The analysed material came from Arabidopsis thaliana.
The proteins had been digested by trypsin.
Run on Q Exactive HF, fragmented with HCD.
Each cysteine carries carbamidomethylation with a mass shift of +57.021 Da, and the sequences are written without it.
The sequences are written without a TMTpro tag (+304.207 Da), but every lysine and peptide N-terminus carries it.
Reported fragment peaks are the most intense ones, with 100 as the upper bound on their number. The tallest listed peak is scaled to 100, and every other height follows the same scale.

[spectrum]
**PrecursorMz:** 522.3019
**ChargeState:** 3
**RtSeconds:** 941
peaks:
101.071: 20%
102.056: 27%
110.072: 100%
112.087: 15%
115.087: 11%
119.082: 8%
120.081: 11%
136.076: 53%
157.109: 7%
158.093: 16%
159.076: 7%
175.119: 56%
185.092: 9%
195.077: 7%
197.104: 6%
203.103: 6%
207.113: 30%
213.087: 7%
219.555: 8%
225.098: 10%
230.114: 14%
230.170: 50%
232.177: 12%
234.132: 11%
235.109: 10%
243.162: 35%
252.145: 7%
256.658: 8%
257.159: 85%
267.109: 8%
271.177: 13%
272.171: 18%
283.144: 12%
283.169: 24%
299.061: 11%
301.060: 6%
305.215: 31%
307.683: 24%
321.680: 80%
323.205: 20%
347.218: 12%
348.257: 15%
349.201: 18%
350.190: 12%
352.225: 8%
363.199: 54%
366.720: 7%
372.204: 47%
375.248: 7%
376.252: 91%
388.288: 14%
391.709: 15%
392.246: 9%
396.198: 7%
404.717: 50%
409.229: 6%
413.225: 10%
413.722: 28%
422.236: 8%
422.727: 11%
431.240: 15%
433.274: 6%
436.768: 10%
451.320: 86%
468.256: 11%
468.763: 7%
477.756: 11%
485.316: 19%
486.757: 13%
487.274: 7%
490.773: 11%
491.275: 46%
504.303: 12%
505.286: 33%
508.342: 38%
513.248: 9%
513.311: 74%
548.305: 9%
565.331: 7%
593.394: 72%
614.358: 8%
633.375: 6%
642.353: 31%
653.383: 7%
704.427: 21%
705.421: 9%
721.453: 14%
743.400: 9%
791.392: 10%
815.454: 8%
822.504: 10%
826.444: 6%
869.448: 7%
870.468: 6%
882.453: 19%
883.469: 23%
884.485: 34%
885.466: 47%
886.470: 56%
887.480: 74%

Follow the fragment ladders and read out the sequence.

Neutral mass 1563.884 Da (precursor m/z 522.3019, 3+).

For the y series, read from the C-terminus and start from water plus a proton (19.018):
y1 451.320: +432.302 = K(+304.21)
y3 593.394: +142.074 = perhaps A + A
y4 721.453: +128.059 = Q
y5 822.504: +101.051 = T
Intact peptide (MH+) less the final y ion: 742.39 = an unread stretch

For the b series, read from the N-terminus and start from a proton (1.007):
b1 376.252: +375.245 = A with the terminal +304.21
b2 513.311: +137.059 = H
b3 642.353: +129.042 = E
b4 743.400: +101.047 = T

From these steps alone: AHETTQ(142.074 Da)K.

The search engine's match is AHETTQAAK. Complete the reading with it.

AA accounts for the 142.074 gap (calc. 142.074).
Whole peptide: calculated 1563.887 Da, measured 1563.884.

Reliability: 99%
Assignments: y1 +K = 451.32; y3 +AA = 593.39; y4 +Q = 721.45; y5 +T = 822.50; b1 +A = 376.25; b2 +H = 513.31; b2++ = 257.16; b3 +E = 642.35; b3++ = 321.68; b4 +T = 743.40; b4++ = 372.20; b5++ +T = 422.73; b6++ +Q = 486.76; y4-NH3 = 704.43; b4-H2O++ = 363.20; b5-H2O = 826.44; b5-H2O++ = 413.72; b6-H2O++ = 477.76; a1 = 348.26; a2 = 485.32; a3 = 614.36; immonium Q = 101.07; immonium E = 102.06; immonium H = 110.07; cleaved tag = 305.22